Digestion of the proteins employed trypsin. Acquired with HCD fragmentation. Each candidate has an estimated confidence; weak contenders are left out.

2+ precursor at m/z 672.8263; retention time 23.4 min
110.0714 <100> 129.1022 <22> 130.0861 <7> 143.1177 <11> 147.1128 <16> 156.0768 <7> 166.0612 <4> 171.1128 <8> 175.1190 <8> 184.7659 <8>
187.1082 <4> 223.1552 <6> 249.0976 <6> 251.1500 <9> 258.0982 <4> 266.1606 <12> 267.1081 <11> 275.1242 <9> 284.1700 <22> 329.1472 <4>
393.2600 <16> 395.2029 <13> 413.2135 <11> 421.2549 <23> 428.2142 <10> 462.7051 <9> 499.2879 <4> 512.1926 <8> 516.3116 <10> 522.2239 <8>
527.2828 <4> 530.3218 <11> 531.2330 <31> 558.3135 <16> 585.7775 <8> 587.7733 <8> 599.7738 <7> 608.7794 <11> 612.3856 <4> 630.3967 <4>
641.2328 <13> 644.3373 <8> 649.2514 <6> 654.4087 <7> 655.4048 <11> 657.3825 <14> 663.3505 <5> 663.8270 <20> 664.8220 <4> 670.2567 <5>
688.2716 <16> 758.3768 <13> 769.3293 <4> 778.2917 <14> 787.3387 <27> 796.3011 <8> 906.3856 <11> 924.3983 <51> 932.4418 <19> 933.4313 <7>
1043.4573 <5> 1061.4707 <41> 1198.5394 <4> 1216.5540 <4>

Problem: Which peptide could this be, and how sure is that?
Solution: GIIHHVC[Carbamidomethyl]DEHK (confidence 0.99)

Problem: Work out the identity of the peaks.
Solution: 110.0714 [imm(H)], 924.3983 [y7], 531.2330 [y8^2+], 787.3387 [y6], 421.2549 [b4], 129.1022 [y1-H2O], 284.1700 [y2], 663.8270 [prec-H2O^2+], 932.4418 [b8], 558.3135 [b5], 688.2716 [y5], 393.2600 [a4], 147.1128 [y1], 657.3825 [b6], 395.2029 [y3-H2O], 266.1606 [y2-H2O], 413.2135 [y3], 906.3856 [y7-H2O], 267.1081 [internal EH], 143.1177 [a2], 530.3218 [a5], 251.1500 [internal IH], 462.7051 [y7^2+], 275.1242 [internal HH], 587.7733 [y9^2+], 171.1128 [b2], 512.1926 [internal HVC[Carbamidomethyl]D], 522.2239 [y8-H2O^2+], 130.0861 [y1-NH3], 599.7738 [b10^2+], 223.1552 [internal IH-CO], 249.0976 [internal EH-H2O], 670.2567 [y5-H2O], 769.3293 [y6-H2O], 1198.5394 [b10]

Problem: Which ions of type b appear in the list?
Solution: b2, b4, b5, b6, b8 and b10.